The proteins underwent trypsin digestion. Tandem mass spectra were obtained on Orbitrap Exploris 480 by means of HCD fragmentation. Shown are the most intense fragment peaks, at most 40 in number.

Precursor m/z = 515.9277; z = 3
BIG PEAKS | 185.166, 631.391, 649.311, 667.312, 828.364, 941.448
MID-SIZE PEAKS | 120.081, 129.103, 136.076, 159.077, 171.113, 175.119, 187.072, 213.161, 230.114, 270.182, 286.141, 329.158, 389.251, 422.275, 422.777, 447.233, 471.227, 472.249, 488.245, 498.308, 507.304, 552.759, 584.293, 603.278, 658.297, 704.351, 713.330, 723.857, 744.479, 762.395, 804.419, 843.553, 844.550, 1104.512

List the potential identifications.
VLGATYLDEHGQSR
Match confidence: 99%

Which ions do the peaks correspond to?
185.166 → a2
667.312 → y12^2+
828.364 → y7
941.448 → y8
213.161 → b2
175.119 → y1
171.113 → internal LG
447.233 → y4
552.759 → y9^2+
603.278 → y10^2+
584.293 → y5
1104.512 → y9
471.227 → y8^2+
270.182 → b3
713.330 → y6
136.076 → Imm-Y
230.114 → internal GAT
723.857 → y13^2+

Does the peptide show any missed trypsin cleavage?
It has none.